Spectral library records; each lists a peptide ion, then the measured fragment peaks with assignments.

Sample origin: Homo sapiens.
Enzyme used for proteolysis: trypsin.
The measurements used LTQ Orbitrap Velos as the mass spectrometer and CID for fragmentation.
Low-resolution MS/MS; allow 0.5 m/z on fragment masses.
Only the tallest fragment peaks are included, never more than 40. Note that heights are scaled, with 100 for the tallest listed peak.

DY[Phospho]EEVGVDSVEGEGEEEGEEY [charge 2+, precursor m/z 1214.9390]
617.2[30] <b4>
626.5[21]
716.3[50] <b5>
742.4[22]
755.4[27] <y6>
773.7[17]
872.4[87] <b7>
873.4[33] <b7 M+1>
884.6[18]
941.4[75] <y8>
942.4[42] <y8 M+1>
987.6[17] <b8>
1075.6[20]
1076.6[16]
1127.5[97] <y10>
1128.5[58] <y10 M+1>
1129.4[28]
1155.6[32] <b10-H2O>
1156.6[21] <b10-H2O M+1>
1173.6[55] <b10>
1174.6[31] <b10 M+1>
1256.5[66] <y11>
1257.6[55] <y11 M+1>
1302.5[100] <b11>
1303.6[60] <b11 M+1>
1304.7[18]
1376.6[16]
1442.6[29] <y13>
1488.7[96] <b13>
1489.7[76] <b13 M+1>
1490.6[21]
1557.7[62] <y14>
1558.7[65] <y14 M+1>
1674.6[16] <b15>
1675.6[18] <b15 M+1>
1713.8[53] <y16>
1714.8[64] <y16 M+1>
1715.7[16]
1812.9[19] <y17>
1933.8[17]
P(correct): 99%

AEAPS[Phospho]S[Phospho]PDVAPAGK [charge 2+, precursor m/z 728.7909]
372.2[27] <y4>
443.3[28] <y5>
495.5[9]
544.4[47]
545.3[11]
580.0[20] <y12-H3PO4²⁺>
593.5[70] <y11²⁺>
594.4[15]
629.0[32] <y12²⁺>
631.2[12]
651.3[10]
662.1[12]
666.1[9]
672.8[11]
674.3[12]
675.3[13]
676.1[10]
680.0[100] <p-H3PO4²⁺>
681.0[13]
682.3[12]
683.3[14]
684.3[30]
685.2[16]
686.4[11]
692.0[37]
693.0[75]
693.8[70]
696.3[17]
697.6[13]
698.5[17]
699.5[15]
700.8[48]
701.9[65]
702.7[34]
703.6[9]
916.3[17] <b9-H3PO4>
987.4[11] <b10-H3PO4>
1014.4[12] <b9>
1085.5[10] <b10>
1185.6[10] <y11>
P(correct): 99%